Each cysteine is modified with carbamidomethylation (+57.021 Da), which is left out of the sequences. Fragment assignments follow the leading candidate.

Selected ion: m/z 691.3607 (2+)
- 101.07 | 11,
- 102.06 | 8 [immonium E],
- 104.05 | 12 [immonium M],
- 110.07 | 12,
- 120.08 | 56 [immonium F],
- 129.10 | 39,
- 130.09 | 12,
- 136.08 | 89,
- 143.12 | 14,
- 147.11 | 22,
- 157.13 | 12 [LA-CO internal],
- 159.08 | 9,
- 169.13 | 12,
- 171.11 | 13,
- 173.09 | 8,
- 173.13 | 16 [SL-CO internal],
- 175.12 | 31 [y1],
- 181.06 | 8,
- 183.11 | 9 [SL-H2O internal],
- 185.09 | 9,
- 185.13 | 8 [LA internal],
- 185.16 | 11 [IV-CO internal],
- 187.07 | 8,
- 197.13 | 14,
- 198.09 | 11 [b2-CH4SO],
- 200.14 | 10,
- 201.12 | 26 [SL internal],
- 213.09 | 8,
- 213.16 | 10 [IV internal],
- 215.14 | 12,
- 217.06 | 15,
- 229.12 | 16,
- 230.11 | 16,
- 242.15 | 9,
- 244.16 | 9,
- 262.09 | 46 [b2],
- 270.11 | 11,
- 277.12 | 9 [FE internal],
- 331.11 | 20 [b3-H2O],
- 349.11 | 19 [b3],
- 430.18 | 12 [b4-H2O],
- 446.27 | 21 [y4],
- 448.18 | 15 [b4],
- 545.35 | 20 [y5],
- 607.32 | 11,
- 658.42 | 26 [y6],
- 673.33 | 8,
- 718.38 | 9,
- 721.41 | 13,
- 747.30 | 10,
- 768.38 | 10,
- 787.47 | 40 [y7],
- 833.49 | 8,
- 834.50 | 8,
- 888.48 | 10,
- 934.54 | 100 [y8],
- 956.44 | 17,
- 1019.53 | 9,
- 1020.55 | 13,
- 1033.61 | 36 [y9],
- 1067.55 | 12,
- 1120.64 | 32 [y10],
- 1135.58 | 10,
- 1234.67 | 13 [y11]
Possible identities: {"M[+15.9949]NSVFEIVSLAR": "confident, 99%"}
Elemental formula: C60H100N16O19S; Error: -0.2 ppm; Explained intensity: 54%; Precursor neutral mass: 1380.707 Da; Stretches of unproven order: S9-A11

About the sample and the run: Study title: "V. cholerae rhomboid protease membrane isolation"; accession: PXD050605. Organism(s): Vibrio cholerae O1 biovar El Tor str. N16961. Experimental condition: strain: N16961; material: membrane fraction; fraction: gel band 10. Proteolysis was carried out with trypsin. The instrument was Orbitrap Fusion Lumos.